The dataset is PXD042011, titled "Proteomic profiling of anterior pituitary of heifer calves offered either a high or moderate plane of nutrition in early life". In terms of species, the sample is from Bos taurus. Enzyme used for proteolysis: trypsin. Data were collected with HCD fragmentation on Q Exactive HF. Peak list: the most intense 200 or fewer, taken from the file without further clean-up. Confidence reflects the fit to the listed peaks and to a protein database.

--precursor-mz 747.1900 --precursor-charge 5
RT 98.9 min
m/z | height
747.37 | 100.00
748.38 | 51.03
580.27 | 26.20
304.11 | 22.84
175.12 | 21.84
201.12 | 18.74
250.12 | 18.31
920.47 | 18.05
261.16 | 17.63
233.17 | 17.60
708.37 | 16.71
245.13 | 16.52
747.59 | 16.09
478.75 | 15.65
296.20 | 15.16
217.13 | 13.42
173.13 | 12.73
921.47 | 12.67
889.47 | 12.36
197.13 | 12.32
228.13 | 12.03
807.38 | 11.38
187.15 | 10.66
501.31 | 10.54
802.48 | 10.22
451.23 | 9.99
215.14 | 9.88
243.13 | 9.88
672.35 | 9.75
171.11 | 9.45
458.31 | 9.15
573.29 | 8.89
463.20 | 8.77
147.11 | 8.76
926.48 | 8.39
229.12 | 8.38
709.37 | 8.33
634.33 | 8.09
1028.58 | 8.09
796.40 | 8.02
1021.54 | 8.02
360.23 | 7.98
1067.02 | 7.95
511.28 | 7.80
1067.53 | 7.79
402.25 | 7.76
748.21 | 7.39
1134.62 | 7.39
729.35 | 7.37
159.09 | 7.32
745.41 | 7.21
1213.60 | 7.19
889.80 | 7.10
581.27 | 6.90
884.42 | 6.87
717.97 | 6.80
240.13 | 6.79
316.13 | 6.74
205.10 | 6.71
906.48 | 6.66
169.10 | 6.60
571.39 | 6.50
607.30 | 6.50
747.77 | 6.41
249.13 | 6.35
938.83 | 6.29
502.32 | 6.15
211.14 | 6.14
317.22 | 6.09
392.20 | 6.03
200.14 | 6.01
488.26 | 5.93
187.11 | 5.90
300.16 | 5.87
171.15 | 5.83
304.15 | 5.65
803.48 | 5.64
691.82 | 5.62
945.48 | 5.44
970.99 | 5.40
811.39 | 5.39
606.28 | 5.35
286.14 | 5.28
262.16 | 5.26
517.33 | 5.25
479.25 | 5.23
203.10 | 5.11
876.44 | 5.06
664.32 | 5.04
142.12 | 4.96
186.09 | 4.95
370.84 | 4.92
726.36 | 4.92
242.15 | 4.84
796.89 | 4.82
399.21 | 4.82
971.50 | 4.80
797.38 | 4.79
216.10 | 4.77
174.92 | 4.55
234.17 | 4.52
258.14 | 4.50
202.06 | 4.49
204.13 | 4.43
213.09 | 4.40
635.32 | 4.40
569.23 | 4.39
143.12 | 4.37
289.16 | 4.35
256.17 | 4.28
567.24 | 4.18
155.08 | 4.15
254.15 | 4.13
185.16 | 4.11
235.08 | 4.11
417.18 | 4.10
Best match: FPAM[Oxidation]SLSGLFANAVLRAQHLHQLAADTFKEFER
Confidence in the match: 90%
Could also be: none
Monoisotopic mass: 3730.9042 Da
Explained intensity: 19%
Bond coverage: 10 of 32
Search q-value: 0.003
Order not shown by the fragments: F1-P2, A3-M4, S5-G8, L9-L20, H21-L23, A24-D26, T27-F28, F31-E32
Ions assigned:
580.27  y4
175.12  y1
708.37  y5
245.13  b2
478.75  y7(2+)
217.13  a2
807.38  b8
451.23  y3
463.20  b4
709.37  y5+i
796.40  y13(2+)
581.27  y4+i
240.13  int LSG-18
316.13  int PAM[Oxidation]
607.30  y10(2+)
479.25  y7(2+)+i
796.89  y13(2+)+i
258.14  int LSG
256.17  int LAA